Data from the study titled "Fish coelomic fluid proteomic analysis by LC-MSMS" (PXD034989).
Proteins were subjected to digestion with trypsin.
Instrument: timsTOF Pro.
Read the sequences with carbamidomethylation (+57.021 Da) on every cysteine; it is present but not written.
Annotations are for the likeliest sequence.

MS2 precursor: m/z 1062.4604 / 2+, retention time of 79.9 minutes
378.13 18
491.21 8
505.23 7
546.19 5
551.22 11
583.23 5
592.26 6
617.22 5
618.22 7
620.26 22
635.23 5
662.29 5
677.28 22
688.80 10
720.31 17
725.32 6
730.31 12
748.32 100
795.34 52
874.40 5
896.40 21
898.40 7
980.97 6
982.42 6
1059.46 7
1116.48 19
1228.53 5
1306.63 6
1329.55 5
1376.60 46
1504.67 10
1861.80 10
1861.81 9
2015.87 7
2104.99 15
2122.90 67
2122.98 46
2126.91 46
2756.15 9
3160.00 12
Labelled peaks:
551.22  y4
795.34  y6
896.40  y7
1059.46  y8
1116.48  y9
1376.60  y11
688.80  y11 2+
1504.67  y13
1861.81  y16
378.13  b3
491.21  b4
620.26  b5
677.28  b6
748.32  b7
1228.53  b11
1329.55  b12
730.31  b7-H2O
592.26  a5
505.23  internal FDLE
Hits:
* DFDLEGAPYGYTPFCESR: 0.99
Calculated monoisotopic mass: 2122.8942 Da
Precursor mass error: +5.7 ppm
Backbone bonds with an ion: 11 of 17
Observed mass: 2122.906 Da
Residues whose order the peaks leave open: D1-F2, P8-Y9, P13-F14, C15-R18